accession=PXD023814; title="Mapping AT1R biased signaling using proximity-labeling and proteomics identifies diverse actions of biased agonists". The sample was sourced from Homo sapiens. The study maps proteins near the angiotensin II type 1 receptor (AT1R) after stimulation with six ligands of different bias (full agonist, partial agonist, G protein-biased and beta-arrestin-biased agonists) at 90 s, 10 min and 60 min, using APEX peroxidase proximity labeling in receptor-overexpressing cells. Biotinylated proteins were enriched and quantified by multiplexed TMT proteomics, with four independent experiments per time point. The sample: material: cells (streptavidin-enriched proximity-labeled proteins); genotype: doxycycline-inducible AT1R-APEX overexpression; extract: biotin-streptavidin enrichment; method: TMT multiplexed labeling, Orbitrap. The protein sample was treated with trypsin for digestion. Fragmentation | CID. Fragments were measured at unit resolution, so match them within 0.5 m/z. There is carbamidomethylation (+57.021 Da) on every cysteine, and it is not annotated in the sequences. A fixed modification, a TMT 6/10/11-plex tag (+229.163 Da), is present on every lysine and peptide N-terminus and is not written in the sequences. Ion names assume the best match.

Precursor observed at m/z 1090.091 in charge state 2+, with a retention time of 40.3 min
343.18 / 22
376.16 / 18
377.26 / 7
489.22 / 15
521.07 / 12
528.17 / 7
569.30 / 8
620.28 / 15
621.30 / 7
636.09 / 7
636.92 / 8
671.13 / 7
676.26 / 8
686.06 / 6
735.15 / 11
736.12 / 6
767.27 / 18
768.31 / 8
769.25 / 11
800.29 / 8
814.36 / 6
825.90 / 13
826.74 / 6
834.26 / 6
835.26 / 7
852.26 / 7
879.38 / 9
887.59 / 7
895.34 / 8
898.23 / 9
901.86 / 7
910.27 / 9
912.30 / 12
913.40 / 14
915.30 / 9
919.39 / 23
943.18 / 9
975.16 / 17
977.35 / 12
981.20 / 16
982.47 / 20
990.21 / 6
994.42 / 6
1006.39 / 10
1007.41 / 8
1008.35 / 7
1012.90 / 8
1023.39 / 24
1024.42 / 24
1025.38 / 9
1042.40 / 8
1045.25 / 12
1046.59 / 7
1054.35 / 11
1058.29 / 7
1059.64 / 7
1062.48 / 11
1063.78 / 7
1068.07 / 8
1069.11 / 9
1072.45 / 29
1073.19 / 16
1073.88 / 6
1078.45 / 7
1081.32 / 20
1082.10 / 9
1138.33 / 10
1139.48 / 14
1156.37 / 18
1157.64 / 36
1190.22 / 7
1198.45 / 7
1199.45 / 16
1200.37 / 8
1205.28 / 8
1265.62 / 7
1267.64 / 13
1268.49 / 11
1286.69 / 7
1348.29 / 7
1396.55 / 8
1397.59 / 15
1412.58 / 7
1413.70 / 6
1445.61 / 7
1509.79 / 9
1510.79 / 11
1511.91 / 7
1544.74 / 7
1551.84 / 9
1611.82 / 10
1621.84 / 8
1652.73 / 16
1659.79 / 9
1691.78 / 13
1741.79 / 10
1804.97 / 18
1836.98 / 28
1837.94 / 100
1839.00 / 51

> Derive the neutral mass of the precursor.
2178.167 Da, from (m/z − 1.00728) × 2.

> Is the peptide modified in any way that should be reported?
Modifications to report: none.

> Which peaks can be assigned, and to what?
y1 +K 376.16; y2 +L 489.22; y3 +M 620.28; y4 +F 767.27; y5 +Q 895.34; y6 +Q 1023.39; y8 +ED 1267.64; y9 +E 1396.55; y10 +L 1509.79; y13 +PET 1836.98; b1 +I 343.18; b3 +PE 569.30; b6 +TLE 912.30; b8 +ED 1156.37; b10 +QQ 1412.58; y6-NH3 1006.39; y7 or b8-H2O 1138.33; y3 13C 621.30; y4 13C 768.31; y8 13C 1268.49; b10 13C 1413.70

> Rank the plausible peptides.
IPETLEEDQQFMLK (confidence 99%)

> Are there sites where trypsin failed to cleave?
No, none.

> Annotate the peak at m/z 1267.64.
Ion y8 is the peak at m/z 1267.64: the last 8 residues (EDQQFMLK), charge 1+.

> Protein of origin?
Translocation protein SEC63 homolog (SEC63, Q9UGP8), residues 314 to 327.

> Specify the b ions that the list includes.
b1, b3, b6, b8 and b10.